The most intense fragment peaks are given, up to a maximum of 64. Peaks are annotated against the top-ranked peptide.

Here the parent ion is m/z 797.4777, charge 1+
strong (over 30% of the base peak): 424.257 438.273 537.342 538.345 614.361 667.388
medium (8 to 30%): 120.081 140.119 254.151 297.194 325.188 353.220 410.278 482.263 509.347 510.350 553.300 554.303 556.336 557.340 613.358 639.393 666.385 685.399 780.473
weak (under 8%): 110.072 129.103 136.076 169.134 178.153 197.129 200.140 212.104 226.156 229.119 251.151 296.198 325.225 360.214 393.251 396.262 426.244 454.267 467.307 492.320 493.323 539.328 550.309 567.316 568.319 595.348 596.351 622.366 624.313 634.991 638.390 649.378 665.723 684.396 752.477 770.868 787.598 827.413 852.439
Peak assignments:
m/z 254.15: int. GPV
m/z 296.20: int. PVV
m/z 325.19: int. AGPV
m/z 353.22: int. GPVV
m/z 360.21: y3
m/z 410.28: a5
m/z 438.27: b5
m/z 509.35: a6
m/z 537.34: b6
m/z 556.34: y5
m/z 595.35: y6-H2O
m/z 613.36: y6
m/z 638.39: a7
m/z 666.39: b7
m/z 684.40: y7
Proposed sequence: IAGPVVEI
Certainty: 85%
Close rivals: LAGPVVEI 10%
The sequence fits with Ile and with Leu.
Modifications: none
Precursor error: +1.2 ppm
Share of listed intensity explained: 31%
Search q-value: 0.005
Residues the ladder does not order: P4-V5

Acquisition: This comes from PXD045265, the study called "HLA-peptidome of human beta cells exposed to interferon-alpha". The biological material was derived from Homo sapiens. Conditions of this sample: strain: ECN90 beta-cell line; material: pancreatic beta cells; treatment: interferon-alpha; fraction: even HPLC fractions pool. No protease was used to prepare these peptides. The mass spectrometer used for acquisition was Q Exactive HF.